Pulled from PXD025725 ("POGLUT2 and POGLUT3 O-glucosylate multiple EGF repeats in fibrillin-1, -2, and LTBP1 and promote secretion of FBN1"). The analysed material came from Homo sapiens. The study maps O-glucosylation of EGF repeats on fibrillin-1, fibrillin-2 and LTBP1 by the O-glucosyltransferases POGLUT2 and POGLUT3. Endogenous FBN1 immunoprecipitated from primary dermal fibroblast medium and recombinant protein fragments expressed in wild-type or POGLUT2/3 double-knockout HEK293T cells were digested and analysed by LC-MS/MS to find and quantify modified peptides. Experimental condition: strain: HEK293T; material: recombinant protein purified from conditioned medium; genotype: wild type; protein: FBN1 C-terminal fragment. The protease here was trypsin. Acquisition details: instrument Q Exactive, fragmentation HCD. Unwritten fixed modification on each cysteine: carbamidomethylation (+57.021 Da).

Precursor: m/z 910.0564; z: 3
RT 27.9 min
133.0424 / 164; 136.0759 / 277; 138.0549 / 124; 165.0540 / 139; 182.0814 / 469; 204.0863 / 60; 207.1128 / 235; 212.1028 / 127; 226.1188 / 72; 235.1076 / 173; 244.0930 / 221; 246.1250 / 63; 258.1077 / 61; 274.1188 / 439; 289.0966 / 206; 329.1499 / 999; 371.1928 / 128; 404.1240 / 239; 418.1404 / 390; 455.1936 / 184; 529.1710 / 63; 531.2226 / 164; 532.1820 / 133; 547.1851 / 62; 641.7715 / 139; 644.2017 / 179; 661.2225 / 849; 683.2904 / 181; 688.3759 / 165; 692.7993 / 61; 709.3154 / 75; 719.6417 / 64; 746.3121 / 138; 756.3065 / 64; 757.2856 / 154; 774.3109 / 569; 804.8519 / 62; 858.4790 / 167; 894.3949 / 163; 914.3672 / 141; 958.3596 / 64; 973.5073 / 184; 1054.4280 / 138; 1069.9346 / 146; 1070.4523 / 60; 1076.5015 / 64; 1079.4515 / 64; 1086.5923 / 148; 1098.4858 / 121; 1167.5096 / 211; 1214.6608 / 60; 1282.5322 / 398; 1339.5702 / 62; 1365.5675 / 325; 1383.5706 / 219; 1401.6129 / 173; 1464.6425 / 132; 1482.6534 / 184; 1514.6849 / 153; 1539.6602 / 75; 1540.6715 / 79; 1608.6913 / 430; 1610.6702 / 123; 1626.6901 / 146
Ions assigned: 133.0424 -> imm C(cam), 136.0759 -> imm Y, 182.0814 -> y1, 207.1128 -> int SF-CO, 212.1028 -> int PN, 235.1076 -> int SF, 244.0930 -> b2, 258.1077 -> int QE, 289.0966 -> int CQ, 329.1499 -> y2, 371.1928 -> int QEI, 404.1240 -> b3, 418.1404 -> int ECQ, 455.1936 -> y4-H2O, 531.2226 -> int CQEI, 532.1820 -> b4, 547.1851 -> int ECQE, 644.2017 -> b5-NH3, 661.2225 -> b5, 746.3121 -> a6, 756.3065 -> b6-H2O, 757.2856 -> b6-NH3, 774.3109 -> b6, 914.3672 -> b15^2, 1069.9346 -> b18-H2O^2, 1098.4858 -> b9
Top candidate: NECQEIPNICSHGQCIDTVGSFY
ID confidence: high, 90%
Lower-ranked matches: nothing close
Modifications: only the fixed ones
Monoisotopic mass: 2727.1363 Da
Bonds covered: 9 of 22
Protein: Fibrillin-1 (FBN1, P35555)
Cleavage: one end was not made by the enzyme